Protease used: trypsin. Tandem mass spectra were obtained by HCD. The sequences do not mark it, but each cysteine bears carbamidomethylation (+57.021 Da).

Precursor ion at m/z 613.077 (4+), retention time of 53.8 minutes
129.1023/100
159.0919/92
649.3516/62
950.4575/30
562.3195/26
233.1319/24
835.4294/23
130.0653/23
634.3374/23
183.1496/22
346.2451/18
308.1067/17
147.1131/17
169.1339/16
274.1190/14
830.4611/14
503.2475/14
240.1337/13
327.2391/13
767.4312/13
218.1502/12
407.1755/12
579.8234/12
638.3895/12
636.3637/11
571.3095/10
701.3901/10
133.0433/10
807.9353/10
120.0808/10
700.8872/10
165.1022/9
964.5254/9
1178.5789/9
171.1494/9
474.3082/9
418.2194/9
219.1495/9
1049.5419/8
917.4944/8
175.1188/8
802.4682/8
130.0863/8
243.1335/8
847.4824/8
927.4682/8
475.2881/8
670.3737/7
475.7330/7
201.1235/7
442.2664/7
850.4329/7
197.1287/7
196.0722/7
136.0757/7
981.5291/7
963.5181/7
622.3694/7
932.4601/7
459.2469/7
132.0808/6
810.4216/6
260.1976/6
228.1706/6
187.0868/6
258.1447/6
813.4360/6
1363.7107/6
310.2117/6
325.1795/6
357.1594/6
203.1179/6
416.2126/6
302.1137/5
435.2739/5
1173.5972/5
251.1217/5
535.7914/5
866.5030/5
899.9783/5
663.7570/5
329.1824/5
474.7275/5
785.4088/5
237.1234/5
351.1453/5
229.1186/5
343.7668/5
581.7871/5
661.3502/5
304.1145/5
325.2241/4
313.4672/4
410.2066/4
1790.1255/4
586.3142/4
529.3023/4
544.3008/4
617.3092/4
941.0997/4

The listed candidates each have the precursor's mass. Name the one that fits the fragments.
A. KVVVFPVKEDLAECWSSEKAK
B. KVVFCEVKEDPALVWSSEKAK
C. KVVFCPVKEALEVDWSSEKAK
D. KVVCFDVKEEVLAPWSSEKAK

Candidate C. How many b and y ions match? 12 for A, 14 for B, 23 for C and 13 for D.

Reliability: 99%
Labelled peaks: 120.0808 is Imm-F | 129.1023 is y1-H2O | 130.0863 is y1-NH3 | 133.0433 is Imm-C(cam) | 147.1131 is y1 | 159.0919 is Imm-W | 169.1339 is internal PV-CO | 197.1287 is internal PV | 201.1235 is y2-NH3 | 218.1502 is y2 | 228.1706 is b2 | 229.1186 is internal EV | 240.1337 is internal KE-H2O | 243.1335 is internal LE | 258.1447 is internal KE | 274.1190 is internal WS | 302.1137 is internal DW | 304.1145 is internal SSE | 308.1067 is internal FC | 310.2117 is b3-NH3 | 325.1795 is y6++ | 325.2241 is internal PVK | 327.2391 is b3 | 329.1824 is internal KEA | 346.2451 is y3 | 357.1594 is internal CPV | 407.1755 is internal VFC | 416.2126 is internal SEKA | 418.2194 is y7++ | 442.2664 is internal KEAL | 474.3082 is b4 | 475.2881 is y4 | 475.7330 is y8++ | 535.7914 is b9-NH3++ | 544.3008 is b9++ | 562.3195 is y5 | 571.3095 is b10-NH3++ | 579.8234 is b10++ | 617.3092 is b5-NH3 | 634.3374 is b5 | 636.3637 is b11++ | 638.3895 is internal PVKEAL | 649.3516 is y6 | 700.8872 is b12++ | 701.3901 is b12++ isotope | 802.4682 is a7 | 807.9353 is b14++ | 810.4216 is y14++ | 813.4360 is b7-NH3 | 830.4611 is b7 | 835.4294 is y7 | 950.4575 is y8 | 1178.5789 is y10